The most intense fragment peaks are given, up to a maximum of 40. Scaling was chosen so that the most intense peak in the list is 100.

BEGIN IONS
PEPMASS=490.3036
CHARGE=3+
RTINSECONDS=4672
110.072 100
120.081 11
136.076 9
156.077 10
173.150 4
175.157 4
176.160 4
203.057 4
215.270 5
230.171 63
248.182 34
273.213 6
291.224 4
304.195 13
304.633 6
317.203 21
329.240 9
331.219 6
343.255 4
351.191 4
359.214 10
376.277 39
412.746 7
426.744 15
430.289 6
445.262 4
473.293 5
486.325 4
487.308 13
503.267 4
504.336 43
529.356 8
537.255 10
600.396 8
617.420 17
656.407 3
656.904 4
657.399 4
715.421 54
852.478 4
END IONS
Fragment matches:
376.277  y1 +K(+229.16)
504.336  y2 +Q
617.420  y3 +I
329.240  b1 +(+229.16)-V
430.289  b2 +T
529.356  b3 +V
600.396  b4 +A
715.421  b5 +D
852.478  b6 +H
426.744  b6^2+
486.325  y2-18
487.308  y2-17
110.072  Imm-H
230.171  tag ion
Candidates:
#1 (+229.16)-VTVADHIQK(+229.16) (very high)
Modifications: a TMT 6/10/11-plex tag on the N-terminus and a TMT 6/10/11-plex tag on K9; Theoretical neutral mass: 1467.8815 Da; Mass error: +5.1 ppm; Matched intensity: 66%; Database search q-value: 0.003; From protein: Coatomer subunit gamma-1 (COPG1, Q9Y678); Residues: 758-766; Protein's organism: Homo sapiens; Observed mass: 1467.889 Da; Order taken from the database: none

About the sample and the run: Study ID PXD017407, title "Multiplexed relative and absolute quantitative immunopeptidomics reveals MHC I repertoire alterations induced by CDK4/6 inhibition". Sampled organism(s): Homo sapiens. Sample conditions: strain: SK-MEL-28; material: cultured cells; extract: MHC class I immunoprecipitated peptides. Cleaved with trypsin. Mass spectrometer: Q Exactive HF. Fragmentation method: HCD.